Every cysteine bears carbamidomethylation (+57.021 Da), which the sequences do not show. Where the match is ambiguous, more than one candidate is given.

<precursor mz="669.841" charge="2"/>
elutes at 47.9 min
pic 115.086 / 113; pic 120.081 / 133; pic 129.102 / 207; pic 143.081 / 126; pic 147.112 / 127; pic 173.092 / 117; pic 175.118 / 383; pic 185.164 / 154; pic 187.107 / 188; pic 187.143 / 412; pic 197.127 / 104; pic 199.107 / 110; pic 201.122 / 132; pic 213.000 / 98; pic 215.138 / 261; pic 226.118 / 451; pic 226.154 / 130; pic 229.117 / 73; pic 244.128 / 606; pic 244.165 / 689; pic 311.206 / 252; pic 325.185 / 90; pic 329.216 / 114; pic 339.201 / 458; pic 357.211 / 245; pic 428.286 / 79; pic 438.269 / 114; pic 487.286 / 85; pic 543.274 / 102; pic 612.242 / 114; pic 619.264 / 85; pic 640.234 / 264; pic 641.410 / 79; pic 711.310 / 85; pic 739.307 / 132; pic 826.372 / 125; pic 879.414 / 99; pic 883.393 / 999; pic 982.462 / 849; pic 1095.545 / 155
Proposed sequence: unassigned

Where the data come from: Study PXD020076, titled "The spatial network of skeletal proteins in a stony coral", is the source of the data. The sample material stems from Stylophora pistillata. Sample details: material: skeleton (cleaned skeletal powder); treatment: BS3 cross-linking; extract: EDTA-insoluble skeletal organic matrix. Proteolysis: trypsin. Analysis was carried out on Q Exactive HF.